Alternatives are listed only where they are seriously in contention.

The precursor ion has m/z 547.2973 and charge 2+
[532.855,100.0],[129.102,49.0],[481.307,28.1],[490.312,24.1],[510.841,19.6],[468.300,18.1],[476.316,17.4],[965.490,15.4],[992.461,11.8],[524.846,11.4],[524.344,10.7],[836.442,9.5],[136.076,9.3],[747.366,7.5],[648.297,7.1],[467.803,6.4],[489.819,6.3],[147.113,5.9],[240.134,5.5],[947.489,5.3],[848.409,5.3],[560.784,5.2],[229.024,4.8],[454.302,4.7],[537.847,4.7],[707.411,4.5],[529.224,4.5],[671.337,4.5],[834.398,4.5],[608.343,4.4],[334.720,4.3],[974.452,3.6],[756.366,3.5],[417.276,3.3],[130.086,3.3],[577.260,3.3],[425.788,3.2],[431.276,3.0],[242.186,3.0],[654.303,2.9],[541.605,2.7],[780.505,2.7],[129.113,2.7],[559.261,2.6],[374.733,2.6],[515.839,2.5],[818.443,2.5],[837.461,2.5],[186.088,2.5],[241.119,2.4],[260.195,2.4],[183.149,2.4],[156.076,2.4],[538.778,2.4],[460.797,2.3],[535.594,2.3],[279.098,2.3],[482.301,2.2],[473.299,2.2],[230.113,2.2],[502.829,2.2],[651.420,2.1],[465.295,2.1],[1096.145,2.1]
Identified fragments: y1 = 147.113; y2 = 260.195; y5 = 608.343; y6 = 707.411; y7 = 836.442; y8 = 965.490; b6 = 671.337; b7 = 834.398; b8 = 947.489; y1-H2O = 129.102; y1-NH3 = 130.086; y2-H2O = 242.186; y7-H2O = 818.443; b2-H2O = 240.134; b2-NH3 = 241.119; b6-NH3 = 654.303; parent-NH3^2 = 538.778; imm Y = 136.076
Suggested sequence: KEEVGQYLK (confidence 0.99)
PTMs: none
Mass error: -1.3 ppm
Backbone bonds with an ion: 7 of 8
Precursor neutral mass: 1092.580 Da
Likely co-fragmented peptide: KYDLKGSTVAREASD [z=3] - y5 = 577.260; y6 = 648.297; y7 = 747.366; y8 = 848.409; y10 = 992.461

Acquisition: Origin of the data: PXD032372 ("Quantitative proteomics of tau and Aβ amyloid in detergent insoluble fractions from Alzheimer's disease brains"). Sample: Homo sapiens. Sample conditions: material: frontal cortex; clinical group: Alzheimer's disease. Protease: Lys-N. Spectra were recorded on Orbitrap Eclipse using HCD fragmentation.